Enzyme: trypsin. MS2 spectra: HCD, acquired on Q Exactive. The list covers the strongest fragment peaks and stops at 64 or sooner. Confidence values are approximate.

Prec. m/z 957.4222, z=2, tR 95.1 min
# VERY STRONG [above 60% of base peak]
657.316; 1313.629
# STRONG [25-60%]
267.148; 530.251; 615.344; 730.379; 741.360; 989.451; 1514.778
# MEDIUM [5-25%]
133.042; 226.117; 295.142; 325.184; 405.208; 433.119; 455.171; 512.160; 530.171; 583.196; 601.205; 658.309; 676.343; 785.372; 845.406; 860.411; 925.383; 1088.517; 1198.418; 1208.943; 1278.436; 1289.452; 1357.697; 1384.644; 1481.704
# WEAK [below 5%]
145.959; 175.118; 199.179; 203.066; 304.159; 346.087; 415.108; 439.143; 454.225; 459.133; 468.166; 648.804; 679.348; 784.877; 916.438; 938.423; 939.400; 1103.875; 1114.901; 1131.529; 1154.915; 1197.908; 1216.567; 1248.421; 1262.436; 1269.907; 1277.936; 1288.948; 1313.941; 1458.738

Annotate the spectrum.
1313.629 y11 | 657.316 y11++ | 530.251 y4 | 741.360 y13++ | 989.451 y8 | 860.411 y7 | 433.119 b4 | 1088.517 y9 | 601.205 b6 | 1481.704 y13 | 658.309 y5 | 226.117 int PQ | 583.196 b6-H2O | 530.171 b5 | 1384.644 y12 | 925.383 b9 | 325.184 int PQV | 512.160 b5-H2O | 785.372 y14++ iso1 | 304.159 y2 | 648.804 y11-NH3++ | 346.087 b3 | 784.877 y14++ | 1216.567 y10 | 203.066 a2 | 415.108 b4-H2O | 454.225 int PQVE | 175.118 y1

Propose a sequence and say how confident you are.
1) DDDSPAPQVETTQPEER (99%)

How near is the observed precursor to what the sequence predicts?
The mass error is +0.6 ppm, as the calculated m/z is 957.4216.

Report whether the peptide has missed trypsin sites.
Zero.

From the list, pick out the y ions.
y1, y2, y4, y5, y7, y8, y9, y10, y11, y12, y13 and y14.

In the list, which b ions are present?
b3, b4, b5, b6 and b9.